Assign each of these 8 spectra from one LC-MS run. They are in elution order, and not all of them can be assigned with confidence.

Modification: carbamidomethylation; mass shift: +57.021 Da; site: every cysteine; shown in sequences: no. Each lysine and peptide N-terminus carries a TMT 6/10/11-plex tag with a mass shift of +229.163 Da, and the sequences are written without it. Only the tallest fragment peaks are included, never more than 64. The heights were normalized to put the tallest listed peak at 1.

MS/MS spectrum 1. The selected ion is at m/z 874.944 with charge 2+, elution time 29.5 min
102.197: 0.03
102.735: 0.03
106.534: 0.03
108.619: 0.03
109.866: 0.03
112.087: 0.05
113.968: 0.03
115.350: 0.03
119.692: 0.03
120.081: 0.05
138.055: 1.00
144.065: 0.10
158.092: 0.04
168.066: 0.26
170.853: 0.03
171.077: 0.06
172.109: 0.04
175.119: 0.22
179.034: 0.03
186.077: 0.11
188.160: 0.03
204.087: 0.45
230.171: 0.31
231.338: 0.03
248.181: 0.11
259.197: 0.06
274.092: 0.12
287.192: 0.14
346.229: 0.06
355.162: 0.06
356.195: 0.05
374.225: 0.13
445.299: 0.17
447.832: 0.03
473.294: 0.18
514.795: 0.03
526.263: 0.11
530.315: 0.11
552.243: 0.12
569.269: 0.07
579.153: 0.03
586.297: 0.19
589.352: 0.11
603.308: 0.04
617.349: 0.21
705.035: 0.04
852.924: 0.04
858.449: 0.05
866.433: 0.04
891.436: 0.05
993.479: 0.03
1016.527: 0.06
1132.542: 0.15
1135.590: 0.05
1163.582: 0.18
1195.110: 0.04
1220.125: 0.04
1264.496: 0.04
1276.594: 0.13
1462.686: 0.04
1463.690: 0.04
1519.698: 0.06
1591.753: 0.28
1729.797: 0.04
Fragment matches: 112.087 is Imm-R-NH3, 120.081 is Imm-F, 158.092 is y1-NH3, 175.119 is y1, 230.171 is tag ion, 259.197 is a1, 287.192 is b1, 346.229 is a2, 355.162 is int P(ox)GP(ox)A, 374.225 is b2, 445.299 is a3, 473.294 is b3, 530.315 is b4, 569.269 is y6-NH3, 586.297 is y6, 589.352 is a5, 617.349 is b5, 858.449 is b8, 866.433 is prec-NH3^2+, 891.436 is y9, 1016.527 is b10, 1132.542 is y12, 1135.590 is a11, 1163.582 is b11, 1276.594 is y14, 1462.686 is y16, 1463.690 is y16 iso1
Leading candidate: GSVGSP(ox)GATGFP(ox)GP(ox)AGR (leaning, 70%)

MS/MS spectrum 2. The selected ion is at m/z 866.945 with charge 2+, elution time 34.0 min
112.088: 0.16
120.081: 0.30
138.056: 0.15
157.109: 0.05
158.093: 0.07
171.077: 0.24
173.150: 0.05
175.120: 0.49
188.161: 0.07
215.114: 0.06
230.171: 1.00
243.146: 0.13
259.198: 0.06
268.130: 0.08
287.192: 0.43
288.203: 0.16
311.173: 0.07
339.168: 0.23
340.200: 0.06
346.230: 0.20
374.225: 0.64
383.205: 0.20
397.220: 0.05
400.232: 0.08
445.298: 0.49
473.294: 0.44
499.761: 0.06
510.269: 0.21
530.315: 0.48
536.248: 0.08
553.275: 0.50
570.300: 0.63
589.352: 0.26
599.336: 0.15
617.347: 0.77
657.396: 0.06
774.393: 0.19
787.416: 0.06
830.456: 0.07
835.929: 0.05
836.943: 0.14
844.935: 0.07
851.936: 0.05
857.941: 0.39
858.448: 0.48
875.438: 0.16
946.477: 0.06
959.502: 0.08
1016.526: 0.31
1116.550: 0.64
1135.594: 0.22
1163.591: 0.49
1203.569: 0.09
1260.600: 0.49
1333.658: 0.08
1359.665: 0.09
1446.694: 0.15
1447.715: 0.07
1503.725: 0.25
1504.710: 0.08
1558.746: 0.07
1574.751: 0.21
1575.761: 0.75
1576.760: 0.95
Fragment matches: 112.088 is Imm-R-NH3, 120.081 is Imm-F, 157.109 is y1-H2O, 158.093 is y1-NH3, 171.077 is int P(ox)G, 175.120 is y1, 215.114 is y2-NH3, 230.171 is tag ion, 259.198 is a1, 268.130 is int P(ox)GP, 287.192 is b1, 339.168 is int P(ox)GPA, 346.230 is a2, 374.225 is b2, 383.205 is y4-NH3, 400.232 is y4, 445.298 is a3, 473.294 is b3, 530.315 is b4, 553.275 is y6-NH3, 570.300 is y6, 589.352 is a5, 599.336 is b5-H2O, 617.347 is b5, 774.393 is y8, 787.416 is b7, 830.456 is a8, 857.941 is prec-H2O^2+, 858.448 is b8, 875.438 is y9, 946.477 is y10, 959.502 is b9, 1016.526 is b10, 1116.550 is y12, 1135.594 is a11, 1163.591 is b11, 1203.569 is y13, 1260.600 is y14, 1333.658 is b13, 1359.665 is y15, 1446.694 is y16
Leading candidate: GSVGSP(ox)GATGFP(ox)GPAGR (leaning, 75%)

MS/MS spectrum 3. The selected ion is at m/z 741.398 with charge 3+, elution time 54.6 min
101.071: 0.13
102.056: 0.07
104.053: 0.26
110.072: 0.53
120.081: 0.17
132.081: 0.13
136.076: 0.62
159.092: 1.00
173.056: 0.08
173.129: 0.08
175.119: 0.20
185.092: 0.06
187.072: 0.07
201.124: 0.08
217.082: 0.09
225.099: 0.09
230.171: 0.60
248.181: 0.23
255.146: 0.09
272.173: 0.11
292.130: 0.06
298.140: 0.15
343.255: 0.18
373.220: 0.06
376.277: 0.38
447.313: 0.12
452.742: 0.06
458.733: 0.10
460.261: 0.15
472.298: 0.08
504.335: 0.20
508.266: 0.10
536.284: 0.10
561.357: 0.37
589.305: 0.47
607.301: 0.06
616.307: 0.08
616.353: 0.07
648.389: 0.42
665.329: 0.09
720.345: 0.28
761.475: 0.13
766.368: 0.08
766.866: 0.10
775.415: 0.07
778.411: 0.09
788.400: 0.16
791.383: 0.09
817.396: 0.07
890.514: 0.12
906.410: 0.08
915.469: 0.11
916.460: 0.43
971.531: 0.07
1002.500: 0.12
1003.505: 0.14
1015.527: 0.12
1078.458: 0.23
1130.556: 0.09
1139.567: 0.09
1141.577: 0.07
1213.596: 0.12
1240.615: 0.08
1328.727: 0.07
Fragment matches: 101.071 is Imm-Q, 102.056 is Imm-E, 230.171 is tag ion, 343.255 is b1, 376.277 is y1, 447.313 is y2, 472.298 is b2, 504.335 is y3, 561.357 is y4, 616.353 is b4, 648.389 is y5, 761.475 is y6, 788.400 is b6, 890.514 is y7, 916.460 is b7, 1015.527 is b8, 1130.556 is b9, 1213.596 is b10-H2O
Leading candidate: IEGSGDQVDTVELSGGAK via the M+2 peak (confident, 99%)
PTMs: only the fixed ones | Formula: C88[13C]8H160N22[15N]2O35 | Backbone bonds with an ion: 14 of 17

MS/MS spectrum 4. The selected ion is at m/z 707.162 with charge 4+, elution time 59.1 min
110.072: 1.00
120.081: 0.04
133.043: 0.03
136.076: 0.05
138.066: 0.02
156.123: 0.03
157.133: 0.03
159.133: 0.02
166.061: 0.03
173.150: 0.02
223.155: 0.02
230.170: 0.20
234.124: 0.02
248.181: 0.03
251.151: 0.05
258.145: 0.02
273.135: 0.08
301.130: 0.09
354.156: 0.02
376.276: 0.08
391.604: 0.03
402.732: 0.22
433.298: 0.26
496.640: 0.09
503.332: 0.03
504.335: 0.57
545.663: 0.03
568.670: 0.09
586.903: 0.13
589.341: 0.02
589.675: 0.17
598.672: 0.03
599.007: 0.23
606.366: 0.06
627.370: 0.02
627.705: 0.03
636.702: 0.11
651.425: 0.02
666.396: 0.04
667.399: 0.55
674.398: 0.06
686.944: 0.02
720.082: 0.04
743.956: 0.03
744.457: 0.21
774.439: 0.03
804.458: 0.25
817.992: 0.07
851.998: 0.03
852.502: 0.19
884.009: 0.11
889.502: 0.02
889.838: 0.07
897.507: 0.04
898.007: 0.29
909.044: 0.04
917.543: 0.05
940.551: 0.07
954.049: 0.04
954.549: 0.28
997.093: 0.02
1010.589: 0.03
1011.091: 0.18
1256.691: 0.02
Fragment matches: 110.072 is Imm-H, 120.081 is Imm-F, 133.043 is Imm-C(cam), 136.076 is Imm-Y, 223.155 is int IH-CO, 230.170 is tag ion, 251.151 is int IH, 273.135 is int HY-CO, 301.130 is int HY, 376.276 is y1, 391.604 is b4^3+, 402.732 is y5^2+, 433.298 is y2, 496.640 is b7^3+, 504.335 is y3, 545.663 is b8^3+, 586.903 is b4^2+, 599.007 is b9^3+, 636.702 is b10^3+, 651.425 is b5^2+, 667.399 is y4, 674.398 is b11^3+, 686.944 is b6^2+, 720.082 is b12^3+, 744.457 is b7^2+, 774.439 is b13^3+, 804.458 is y5, 817.992 is b8^2+, 889.502 is b9-NH3^2+, 898.007 is b9^2+, 917.543 is y6, 954.549 is b10^2+, 1011.091 is b11^2+
Leading candidate: KLKDEADFCIIHYAGK via the M+1 peak (confident, 99%)
PTMs: only the fixed ones | Formula: C118[13C]16H214N26[15N]4O33S | Backbone bonds with an ion: 12 of 15

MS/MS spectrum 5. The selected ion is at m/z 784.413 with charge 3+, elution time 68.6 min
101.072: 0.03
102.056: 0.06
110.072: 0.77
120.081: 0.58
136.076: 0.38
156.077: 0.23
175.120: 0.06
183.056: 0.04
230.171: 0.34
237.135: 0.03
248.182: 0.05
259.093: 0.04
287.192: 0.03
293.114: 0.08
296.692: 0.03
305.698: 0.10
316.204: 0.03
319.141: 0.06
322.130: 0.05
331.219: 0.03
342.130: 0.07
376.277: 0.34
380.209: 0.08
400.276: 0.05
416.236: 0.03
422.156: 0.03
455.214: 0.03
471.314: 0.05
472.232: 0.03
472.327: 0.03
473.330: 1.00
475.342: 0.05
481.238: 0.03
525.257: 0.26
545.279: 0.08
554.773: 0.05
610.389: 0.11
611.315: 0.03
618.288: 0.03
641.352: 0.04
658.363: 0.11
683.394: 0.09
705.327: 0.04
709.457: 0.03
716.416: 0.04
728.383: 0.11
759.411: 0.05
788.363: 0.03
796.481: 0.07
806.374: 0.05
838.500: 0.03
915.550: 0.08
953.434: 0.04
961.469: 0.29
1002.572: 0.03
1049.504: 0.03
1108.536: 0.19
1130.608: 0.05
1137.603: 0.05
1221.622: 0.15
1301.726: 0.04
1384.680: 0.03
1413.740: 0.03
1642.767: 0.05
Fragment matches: 102.056 is Imm-E, 110.072 is Imm-H, 120.081 is Imm-F, 136.076 is Imm-Y, 230.171 is tag ion, 237.135 is int VH, 259.093 is int EE, 287.192 is b1, 293.114 is int YE, 305.698 is y3^2+, 376.277 is y1, 416.236 is b2, 422.156 is int YEE, 473.330 is y2, 545.279 is b3, 610.389 is y3, 658.363 is b4, 709.457 is y4, 759.411 is b5, 838.500 is y5, 961.469 is b7, 1108.536 is b8, 1130.608 is y7, 1221.622 is b9, 1384.680 is b10, 1642.767 is b12
Leading candidate: GEELTSDFLYEEVHPK (confident, 99%)
PTMs: only the fixed ones | Formula: C101[13C]8H165N21[15N]2O34 | Backbone bonds with an ion: 14 of 15

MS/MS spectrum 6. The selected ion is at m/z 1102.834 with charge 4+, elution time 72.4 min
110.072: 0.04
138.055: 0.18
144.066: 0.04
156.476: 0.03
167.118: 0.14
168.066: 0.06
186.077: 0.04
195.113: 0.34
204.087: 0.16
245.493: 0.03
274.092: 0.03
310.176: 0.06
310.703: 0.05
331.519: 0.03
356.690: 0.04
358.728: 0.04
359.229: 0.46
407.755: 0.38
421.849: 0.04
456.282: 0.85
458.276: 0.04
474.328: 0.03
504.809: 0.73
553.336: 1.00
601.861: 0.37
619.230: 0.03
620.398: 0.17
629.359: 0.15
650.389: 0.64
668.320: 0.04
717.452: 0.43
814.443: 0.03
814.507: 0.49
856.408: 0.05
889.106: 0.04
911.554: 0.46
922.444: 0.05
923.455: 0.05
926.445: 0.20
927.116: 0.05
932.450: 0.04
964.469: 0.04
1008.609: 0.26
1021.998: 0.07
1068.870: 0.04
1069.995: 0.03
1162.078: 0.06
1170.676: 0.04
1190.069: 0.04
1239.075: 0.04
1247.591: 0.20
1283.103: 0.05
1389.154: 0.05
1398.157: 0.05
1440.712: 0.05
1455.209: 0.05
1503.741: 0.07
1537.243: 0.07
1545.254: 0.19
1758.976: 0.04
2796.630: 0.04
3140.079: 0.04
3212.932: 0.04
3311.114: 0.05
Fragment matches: 110.072 is Imm-H, 167.118 is int PP-CO, 195.113 is int PP, 310.703 is y3^2+, 359.229 is y4^2+, 407.755 is y5^2+, 456.282 is y6^2+, 504.809 is y7^2+, 553.336 is y8^2+, 601.861 is y9^2+, 620.398 is y3, 629.359 is b3, 650.389 is y10^2+, 717.452 is y4, 814.507 is y5, 911.554 is y6, 922.444 is b13^2+, 1008.609 is y7, 1068.870 is b27^3+, 1239.075 is b20-NH3^2+, 1247.591 is b20^2+, 1389.154 is b23-NH3^2+, 1503.741 is b25^2+, 1545.254 is b26-H2O^2+
Leading candidate: RQDWN(deam)AQQNLQCAVTHAAGNAQTIVTPPPPPPPPFK via the M+2 peak (doubtful, 25%); else RQDWNAQQN(deam)LQCAVTHAAGNAQTIVTPPPPPPPPFK via the M+2 peak (doubtful, 25%); else RQDWNAQQNLQCAVTHAAGN(deam)AQTIVTPPPPPPPPFK via the M+2 peak (doubtful, 15%); else RQDWNAQQNLQ(deam)CAVTHAAGNAQTIVTPPPPPPPPFK via the M+2 peak (doubtful, 10%)

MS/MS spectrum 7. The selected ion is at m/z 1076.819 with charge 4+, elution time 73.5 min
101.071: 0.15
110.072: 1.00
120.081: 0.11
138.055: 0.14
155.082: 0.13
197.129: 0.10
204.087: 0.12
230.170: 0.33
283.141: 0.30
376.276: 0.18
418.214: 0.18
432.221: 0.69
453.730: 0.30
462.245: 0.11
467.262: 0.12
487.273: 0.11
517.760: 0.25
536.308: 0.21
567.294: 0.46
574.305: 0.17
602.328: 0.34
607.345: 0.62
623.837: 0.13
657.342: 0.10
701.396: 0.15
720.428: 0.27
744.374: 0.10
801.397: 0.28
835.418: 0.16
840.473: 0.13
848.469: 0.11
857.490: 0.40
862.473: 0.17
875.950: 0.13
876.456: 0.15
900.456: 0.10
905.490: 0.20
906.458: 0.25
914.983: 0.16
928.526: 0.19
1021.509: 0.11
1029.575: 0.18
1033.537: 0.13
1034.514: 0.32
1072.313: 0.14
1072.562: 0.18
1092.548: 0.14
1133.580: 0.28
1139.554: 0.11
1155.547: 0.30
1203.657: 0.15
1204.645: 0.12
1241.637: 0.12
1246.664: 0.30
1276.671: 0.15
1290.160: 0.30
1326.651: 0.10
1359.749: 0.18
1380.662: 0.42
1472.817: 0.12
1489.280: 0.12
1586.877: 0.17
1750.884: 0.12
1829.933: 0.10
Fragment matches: 101.071 is Imm-Q, 110.072 is Imm-H, 120.081 is Imm-F, 155.082 is int PG, 197.129 is int PV, 230.170 is tag ion, 283.141 is int PGQ, 376.276 is y1, 462.245 is int LNHP, 467.262 is int PGQIA, 487.273 is b3, 536.308 is y2, 574.305 is b4, 607.345 is y3, 720.428 is y4, 835.418 is b6, 857.490 is y5, 862.473 is b14^2+, 875.950 is y13^2+, 876.456 is y13^2+ iso1, 906.458 is b7, 928.526 is y6, 1021.509 is y16^2+, 1029.575 is y7, 1034.514 is b8, 1092.548 is y18^2+, 1133.580 is b9, 1241.637 is y21^2+, 1246.664 is b10, 1276.671 is b23^2+, 1290.160 is y22^2+, 1359.749 is b11, 1586.877 is b13, 1750.884 is y13
Leading candidate: GAESFNAQVIILNHPGQIAAGYAPVLDCHTAHIACK via the M+2 peak (confident, 99%)
PTMs: only the fixed ones | Formula: C185[13C]8H303N51[15N]2O54S2 | Backbone bonds with an ion: 21 of 35

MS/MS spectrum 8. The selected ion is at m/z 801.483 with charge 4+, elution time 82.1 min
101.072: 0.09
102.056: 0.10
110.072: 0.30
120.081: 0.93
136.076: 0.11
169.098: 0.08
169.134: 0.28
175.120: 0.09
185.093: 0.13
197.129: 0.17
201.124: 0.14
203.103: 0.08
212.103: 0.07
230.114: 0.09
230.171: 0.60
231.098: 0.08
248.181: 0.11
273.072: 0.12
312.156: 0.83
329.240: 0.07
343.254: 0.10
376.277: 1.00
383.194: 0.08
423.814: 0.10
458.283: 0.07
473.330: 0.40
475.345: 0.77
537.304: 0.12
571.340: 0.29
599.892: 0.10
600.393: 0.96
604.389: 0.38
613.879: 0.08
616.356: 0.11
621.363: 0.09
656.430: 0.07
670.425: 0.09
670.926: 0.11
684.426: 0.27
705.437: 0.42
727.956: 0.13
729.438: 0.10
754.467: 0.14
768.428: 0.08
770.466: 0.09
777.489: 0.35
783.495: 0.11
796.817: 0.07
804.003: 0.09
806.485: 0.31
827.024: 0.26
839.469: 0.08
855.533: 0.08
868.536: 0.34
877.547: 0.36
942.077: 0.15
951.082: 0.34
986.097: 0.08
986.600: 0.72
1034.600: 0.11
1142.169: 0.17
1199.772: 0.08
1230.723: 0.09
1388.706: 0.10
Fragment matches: 102.056 is Imm-E, 120.081 is Imm-F, 169.098 is int AP, 169.134 is int PV-CO, 185.093 is int TT-H2O, 197.129 is int PV, 201.124 is int TV, 203.103 is int TT, 230.171 is tag ion, 231.098 is int ET, 312.156 is int PVN(deam), 329.240 is b1, 376.277 is y1, 383.194 is int APVN(deam), 458.283 is b2, 475.345 is y2, 600.393 is b7^2+, 604.389 is y3, 616.356 is b4, 705.437 is y4, 727.956 is b10^2+, 729.438 is b5, 777.489 is b11^2+, 806.485 is y5, 827.024 is b12^2+, 868.536 is b13-H2O^2+, 877.547 is b13^2+, 942.077 is b14-H2O^2+, 951.082 is b14^2+, 986.600 is b15^2+, 1034.600 is y7, 1142.169 is b18^2+, 1199.772 is b7, 1230.723 is y9
Leading candidate: VETGILKPGTVVTFAPVN(deam)LTTEVK via the M+1 peak (fairly confident, 90%)
PTMs: deamidation on N18 | Formula: C139[13C]12H252N29[15N]3O42 | Backbone bonds with an ion: 18 of 23

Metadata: The sample material stems from Oreochromis niloticus niloticus. The sample: fraction: 5. Enzymatic digestion was performed using trypsin. Fragmentation by HCD; spectra measured on Q Exactive.